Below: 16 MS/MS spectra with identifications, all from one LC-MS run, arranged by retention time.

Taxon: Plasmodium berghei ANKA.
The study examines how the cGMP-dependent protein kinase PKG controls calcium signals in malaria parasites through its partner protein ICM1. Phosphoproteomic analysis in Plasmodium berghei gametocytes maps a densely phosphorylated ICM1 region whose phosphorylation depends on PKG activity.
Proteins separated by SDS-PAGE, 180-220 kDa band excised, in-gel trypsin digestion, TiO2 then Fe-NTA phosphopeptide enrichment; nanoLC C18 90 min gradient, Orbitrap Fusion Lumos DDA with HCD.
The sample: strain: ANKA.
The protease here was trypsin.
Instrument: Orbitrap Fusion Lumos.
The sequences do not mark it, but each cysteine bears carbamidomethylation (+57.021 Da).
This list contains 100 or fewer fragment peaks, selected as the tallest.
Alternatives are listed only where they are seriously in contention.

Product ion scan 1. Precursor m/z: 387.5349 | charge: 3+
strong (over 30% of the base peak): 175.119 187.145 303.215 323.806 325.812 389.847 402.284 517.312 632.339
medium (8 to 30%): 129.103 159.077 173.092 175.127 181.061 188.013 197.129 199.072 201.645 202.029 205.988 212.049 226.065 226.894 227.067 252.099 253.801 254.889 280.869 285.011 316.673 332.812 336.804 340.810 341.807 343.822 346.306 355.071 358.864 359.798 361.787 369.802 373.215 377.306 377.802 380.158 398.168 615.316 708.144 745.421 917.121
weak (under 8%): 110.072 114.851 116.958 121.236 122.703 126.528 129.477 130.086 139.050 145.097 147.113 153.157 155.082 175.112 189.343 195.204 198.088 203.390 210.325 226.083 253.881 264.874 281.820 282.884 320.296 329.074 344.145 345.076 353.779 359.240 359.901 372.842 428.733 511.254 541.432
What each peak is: 175.119 [y1] | 303.215 [y2] | 402.284 [y3] | 201.645 [y3²⁺] | 517.312 [y4] | 632.339 [y5] | 316.673 [y5²⁺] | 745.421 [y6] | 373.215 [y6²⁺] | 615.316 [y5-NH3] | 226.083 [b2-H2O] | 227.067 [b2-NH3] | 398.168 [b4-H2O] | 511.254 [b5-H2O] | 344.145 [internal-LDD]
Leading candidate: QDATLDDVKR
Confidence: near certain, 99%
Not ruled out: -

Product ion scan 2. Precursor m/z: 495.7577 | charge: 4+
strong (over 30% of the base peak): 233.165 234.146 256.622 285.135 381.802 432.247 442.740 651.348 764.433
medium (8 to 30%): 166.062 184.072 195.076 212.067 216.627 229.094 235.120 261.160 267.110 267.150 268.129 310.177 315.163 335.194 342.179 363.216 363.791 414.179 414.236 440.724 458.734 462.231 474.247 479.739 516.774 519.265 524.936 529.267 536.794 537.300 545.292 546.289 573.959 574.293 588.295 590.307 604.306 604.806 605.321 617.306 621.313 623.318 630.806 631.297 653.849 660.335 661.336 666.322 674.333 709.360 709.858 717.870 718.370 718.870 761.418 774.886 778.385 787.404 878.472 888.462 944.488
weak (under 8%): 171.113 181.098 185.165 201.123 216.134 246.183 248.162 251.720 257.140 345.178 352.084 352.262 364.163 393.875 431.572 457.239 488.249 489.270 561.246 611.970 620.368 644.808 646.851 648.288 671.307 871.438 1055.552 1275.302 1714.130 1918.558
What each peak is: 234.146 [y2] | 335.194 [y3] | 432.247 [y4] | 216.627 [y4²⁺] | 546.289 [y5] | 660.335 [y6] | 944.488 [y9] | 536.794 [y10²⁺] | 605.321 [y11²⁺] | 653.849 [y12²⁺] | 718.370 [y13²⁺] | 524.936 [y14³⁺] | 573.959 [y15³⁺] | 261.160 [b2] | 545.292 [b4] | 674.333 [b5] | 604.306 [b10²⁺] | 717.870 [b12²⁺] | 774.886 [b13²⁺] | 611.970 [b16³⁺] | 216.134 [y2-H2O] | 414.236 [y4-H2O] | 529.267 [y5-NH3] | 1055.552 [y10-NH3] | 709.858 [y13-NH3²⁺] | 778.385 [y14-NH3²⁺] | 709.360 [b12-NH3²⁺] | 233.165 [a2] | 342.179 [internal-NIN] | 363.216 [internal-PHK] | 364.163 [internal-HEP] | 414.179 [internal-FHE] | 561.246 [internal-FFHE] | 537.300 [y10²⁺ 13C] | 574.293 [y15³⁺ 13C] | 604.806 [b10²⁺ 13C] | 718.870 [y13²⁺ 13C]
Leading candidate: IFFHEPHKGNINNPTSK
Confidence: near certain, 99%
Not ruled out: -

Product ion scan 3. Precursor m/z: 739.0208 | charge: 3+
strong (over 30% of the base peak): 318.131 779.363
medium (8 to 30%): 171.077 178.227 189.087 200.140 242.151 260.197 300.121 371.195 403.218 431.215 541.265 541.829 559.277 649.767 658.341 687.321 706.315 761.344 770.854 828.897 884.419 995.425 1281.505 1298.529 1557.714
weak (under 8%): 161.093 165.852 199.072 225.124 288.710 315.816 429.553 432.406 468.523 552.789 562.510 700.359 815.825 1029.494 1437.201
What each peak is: 260.197 [y2] | 700.359 [y6] | 1029.494 [y9] | 687.321 [y12²⁺] | 1557.714 [y14] | 779.363 [y14²⁺] | 828.897 [y15²⁺] | 189.087 [b2] | 318.131 [b3] | 431.215 [b4] | 559.277 [b5] | 658.341 [b6] | 770.854 [y14-NH3²⁺] | 884.419 [y16-NH3²⁺] | 171.077 [b2-H2O] | 300.121 [b3-H2O] | 541.265 [b5-H2O] | 161.093 [a2] | 403.218 [a4] | 242.151 [internal-IQ] | 371.195 [internal-EIQ]
Leading candidate: TSEIQVPSSEQNNTHTSDLK
Confidence: very likely, 90%
Not ruled out: -

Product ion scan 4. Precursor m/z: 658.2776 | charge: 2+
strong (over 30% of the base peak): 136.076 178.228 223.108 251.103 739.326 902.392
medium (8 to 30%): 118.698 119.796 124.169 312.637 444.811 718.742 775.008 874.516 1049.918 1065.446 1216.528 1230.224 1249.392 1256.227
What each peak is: 739.326 [y6] | 902.392 [y7] | 1065.446 [y8] | 251.103 [b2] | 223.108 [a2] | 136.076 [immonium Y]
Leading candidate: SYYYGEENYK
Confidence: very likely, 90%
Not ruled out: -

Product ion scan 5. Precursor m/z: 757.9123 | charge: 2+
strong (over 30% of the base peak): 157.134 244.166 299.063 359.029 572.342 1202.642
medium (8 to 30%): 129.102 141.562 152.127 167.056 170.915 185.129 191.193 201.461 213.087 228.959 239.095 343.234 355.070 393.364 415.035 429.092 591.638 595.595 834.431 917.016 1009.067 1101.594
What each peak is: 244.166 [y2] | 343.234 [y3] | 572.342 [y5] | 1101.594 [y10] | 1202.642 [y11] | 185.129 [b2] | 129.102 [y1-H2O] | 157.134 [a2]
Leading candidate: AIQTNNSTITQVPK
Confidence: very likely, 90%
Not ruled out: -

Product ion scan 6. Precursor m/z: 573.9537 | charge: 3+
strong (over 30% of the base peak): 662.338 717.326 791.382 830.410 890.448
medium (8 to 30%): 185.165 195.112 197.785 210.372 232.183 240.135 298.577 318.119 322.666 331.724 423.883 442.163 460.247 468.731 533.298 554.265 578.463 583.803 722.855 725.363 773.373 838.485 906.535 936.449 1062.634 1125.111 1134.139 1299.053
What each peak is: 533.298 [y4] | 662.338 [y5] | 791.382 [y6] | 890.448 [y7] | 583.803 [y9²⁺] | 554.265 [b4] | 717.326 [b5] | 830.410 [b6] | 722.855 [b11²⁺] | 322.666 [y5-H2O²⁺] | 773.373 [y6-H2O] | 442.163 [internal-YDY]
Leading candidate: FKYDYIVEEEKEK
Confidence: near certain, 99%
Not ruled out: -

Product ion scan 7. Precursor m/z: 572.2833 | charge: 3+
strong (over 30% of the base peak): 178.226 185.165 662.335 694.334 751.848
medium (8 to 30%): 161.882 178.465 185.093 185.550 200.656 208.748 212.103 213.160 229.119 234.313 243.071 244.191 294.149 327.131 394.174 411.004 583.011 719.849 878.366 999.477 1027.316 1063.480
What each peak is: 294.149 [y2] | 878.366 [y6] | 1063.480 [y8] | 694.334 [y11²⁺] | 751.848 [y12²⁺] | 213.160 [b2] | 999.477 [y8-CH4SO] | 662.335 [y11-CH4SO²⁺] | 719.849 [y12-CH4SO²⁺] | 185.165 [a2] | 212.103 [internal-PN] | 229.119 [internal-ID] | 327.131 [internal-DPN]
Leading candidate: VIDPNLGKYEYEM(+15.99)K
Confidence: very likely, 90%
Not ruled out: -

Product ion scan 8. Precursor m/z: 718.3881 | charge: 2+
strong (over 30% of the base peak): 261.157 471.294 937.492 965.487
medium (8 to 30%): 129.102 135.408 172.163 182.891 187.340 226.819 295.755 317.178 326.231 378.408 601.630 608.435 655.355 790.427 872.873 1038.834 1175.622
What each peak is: 261.157 [y2] | 471.294 [y4] | 655.355 [b5] | 965.487 [b7] | 1175.622 [b9] | 129.102 [y1-H2O] | 937.492 [a7]
Leading candidate: RIEQQYFPLNK
Confidence: very likely, 90%
Not ruled out: -

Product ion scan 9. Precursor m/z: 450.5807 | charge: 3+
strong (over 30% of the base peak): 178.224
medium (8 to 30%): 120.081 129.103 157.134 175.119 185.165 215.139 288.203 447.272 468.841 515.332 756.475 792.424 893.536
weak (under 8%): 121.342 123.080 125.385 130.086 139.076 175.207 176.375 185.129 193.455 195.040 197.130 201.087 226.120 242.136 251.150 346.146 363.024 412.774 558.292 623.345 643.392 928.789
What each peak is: 175.119 [y1] | 288.203 [y2] | 515.332 [y4] | 643.392 [y5] | 756.475 [y6] | 893.536 [y7] | 447.272 [y7²⁺]
Leading candidate: NDNIHIQNIIR
Confidence: near certain, 99%
Not ruled out: -

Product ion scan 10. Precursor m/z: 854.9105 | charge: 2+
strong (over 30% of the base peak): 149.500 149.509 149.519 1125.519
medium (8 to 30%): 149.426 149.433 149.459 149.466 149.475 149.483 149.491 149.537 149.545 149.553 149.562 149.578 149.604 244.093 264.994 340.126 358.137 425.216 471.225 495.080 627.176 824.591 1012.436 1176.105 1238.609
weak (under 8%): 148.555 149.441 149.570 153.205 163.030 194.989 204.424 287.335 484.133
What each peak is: 1012.436 [y8] | 1125.519 [y9] | 1238.609 [y10] | 244.093 [b2] | 358.137 [b3] | 471.225 [b4] | 340.126 [b3-H2O]
Leading candidate: ENNIILNSEYNTER
Confidence: very likely, 90%
Not ruled out: -

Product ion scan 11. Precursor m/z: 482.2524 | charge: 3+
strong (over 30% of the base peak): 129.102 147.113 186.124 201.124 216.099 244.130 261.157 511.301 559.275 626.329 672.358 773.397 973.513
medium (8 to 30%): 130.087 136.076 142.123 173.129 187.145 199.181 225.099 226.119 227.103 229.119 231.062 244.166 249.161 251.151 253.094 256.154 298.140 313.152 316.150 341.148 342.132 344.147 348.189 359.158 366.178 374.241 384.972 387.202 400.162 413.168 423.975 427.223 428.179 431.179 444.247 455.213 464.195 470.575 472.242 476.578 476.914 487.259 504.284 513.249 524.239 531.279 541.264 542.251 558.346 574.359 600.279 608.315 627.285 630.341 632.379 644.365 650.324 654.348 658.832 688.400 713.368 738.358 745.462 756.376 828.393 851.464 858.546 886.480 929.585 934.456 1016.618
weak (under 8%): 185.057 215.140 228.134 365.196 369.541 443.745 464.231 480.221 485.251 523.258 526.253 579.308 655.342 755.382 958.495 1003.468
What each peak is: 147.113 [y1] | 261.157 [y2] | 374.241 [y3] | 511.301 [y4] | 256.154 [y4²⁺] | 626.329 [y5] | 773.397 [y6] | 387.202 [y6²⁺] | 886.480 [y7] | 443.745 [y7²⁺] | 973.513 [y8] | 487.259 [y8²⁺] | 658.832 [y11²⁺] | 244.130 [b2] | 359.158 [b3] | 472.242 [b4] | 559.275 [b5] | 672.358 [b6] | 934.456 [b8] | 129.102 [y1-H2O] | 130.087 [y1-NH3] | 608.315 [y5-H2O] | 755.382 [y6-H2O] | 756.376 [y6-NH3] | 226.119 [b2-H2O] | 227.103 [b2-NH3] | 341.148 [b3-H2O] | 342.132 [b3-NH3] | 455.213 [b4-NH3] | 541.264 [b5-H2O] | 542.251 [b5-NH3] | 654.348 [b6-H2O] | 444.247 [a4] | 531.279 [a5] | 644.365 [a6] | 476.578 [precursor-NH3³⁺] | 173.129 [internal-IS-CO] | 201.124 [internal-IS] | 225.099 [internal-DH-CO] | 228.134 [internal-LN] | 229.119 [internal-DI] | 231.062 [internal-DD] | 251.151 [internal-HL] | 253.094 [internal-DH] | 298.140 [internal-DIS-H2O] | 316.150 [internal-DIS] | 344.147 [internal-DDI] | 365.196 [internal-HLN] | 366.178 [internal-DHL] | 400.162 [internal-FDH] | 431.179 [internal-DDIS] | 480.221 [internal-DHLN] | 513.249 [internal-LFDH]
Leading candidate: KDDISLFDHLNK
Confidence: near certain, 99%
Not ruled out: -
Probable co-eluting peptide: ITNVSAIIKPYPK [z=3] - 215.140 [b2] | 244.166 [y2] | 504.284 [y4] | 632.379 [y5] | 745.462 [y6] | 858.546 [y7] | 929.585 [y8] | 1016.618 [y9]

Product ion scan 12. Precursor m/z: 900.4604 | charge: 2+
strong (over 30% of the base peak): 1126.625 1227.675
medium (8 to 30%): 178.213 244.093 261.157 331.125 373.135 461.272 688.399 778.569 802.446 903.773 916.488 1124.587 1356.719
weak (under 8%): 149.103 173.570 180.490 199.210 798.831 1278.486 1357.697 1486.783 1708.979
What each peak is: 261.157 [y2] | 461.272 [y4] | 688.399 [y6] | 802.446 [y7] | 916.488 [y8] | 1126.625 [y10] | 1227.675 [y11] | 1356.719 [y12] | 244.093 [internal-NE] | 331.125 [internal-SNE] | 373.135 [internal-NEE]
Leading candidate: LSNEETPLNNNLSLNK
Confidence: near certain, 99%
Not ruled out: -

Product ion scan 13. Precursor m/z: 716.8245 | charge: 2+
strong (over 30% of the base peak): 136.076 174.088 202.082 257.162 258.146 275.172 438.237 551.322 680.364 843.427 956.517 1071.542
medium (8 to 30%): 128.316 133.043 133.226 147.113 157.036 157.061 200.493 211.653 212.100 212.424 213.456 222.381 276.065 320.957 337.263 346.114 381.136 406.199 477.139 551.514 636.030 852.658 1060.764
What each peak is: 147.113 [y1] | 275.172 [y2] | 438.237 [y3] | 551.322 [y4] | 680.364 [y5] | 843.427 [y6] | 956.517 [y7] | 1071.542 [y8] | 202.082 [b2] | 477.139 [b4] | 257.162 [y2-H2O] | 258.146 [y2-NH3] | 174.088 [a2] | 276.065 [internal-CD] | 406.199 [internal-IYE] | 133.043 [immonium C(cam)] | 136.076 [immonium Y]
Leading candidate: NSCDIYELYQK
Confidence: near certain, 99%
Not ruled out: -

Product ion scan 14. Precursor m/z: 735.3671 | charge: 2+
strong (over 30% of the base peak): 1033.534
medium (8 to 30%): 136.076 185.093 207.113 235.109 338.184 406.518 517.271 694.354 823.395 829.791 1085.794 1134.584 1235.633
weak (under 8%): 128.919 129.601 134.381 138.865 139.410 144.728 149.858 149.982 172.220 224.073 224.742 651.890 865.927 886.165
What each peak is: 338.184 [y2] | 694.354 [y5] | 823.395 [y6] | 1033.534 [y8] | 517.271 [y8²⁺] | 1134.584 [y9] | 1235.633 [y10] | 235.109 [b2] | 207.113 [a2] | 136.076 [immonium Y]
Leading candidate: YATTPLENIEYR
Confidence: near certain, 99%
Not ruled out: -

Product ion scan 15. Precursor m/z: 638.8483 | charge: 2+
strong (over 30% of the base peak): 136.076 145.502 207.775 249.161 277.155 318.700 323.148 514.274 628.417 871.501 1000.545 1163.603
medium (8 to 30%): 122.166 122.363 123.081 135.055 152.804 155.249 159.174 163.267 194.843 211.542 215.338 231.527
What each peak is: 628.417 [y5] | 871.501 [y7] | 1000.545 [y8] | 1163.603 [y9] | 277.155 [b2] | 249.161 [a2] | 136.076 [immonium Y]
Leading candidate: IYENELNILR
Confidence: very likely, 90%
Not ruled out: -

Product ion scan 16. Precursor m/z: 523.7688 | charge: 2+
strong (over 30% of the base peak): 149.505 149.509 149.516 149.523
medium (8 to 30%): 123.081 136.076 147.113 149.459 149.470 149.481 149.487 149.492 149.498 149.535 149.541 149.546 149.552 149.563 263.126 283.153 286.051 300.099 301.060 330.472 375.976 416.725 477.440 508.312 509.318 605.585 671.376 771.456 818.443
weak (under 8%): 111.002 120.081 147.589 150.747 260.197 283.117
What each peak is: 147.113 [y1] | 260.197 [y2] | 508.312 [y4] | 671.376 [y5] | 818.443 [y6] | 120.081 [immonium F] | 136.076 [immonium Y]
Leading candidate: NNFYTFLK
Confidence: very likely, 90%
Not ruled out: -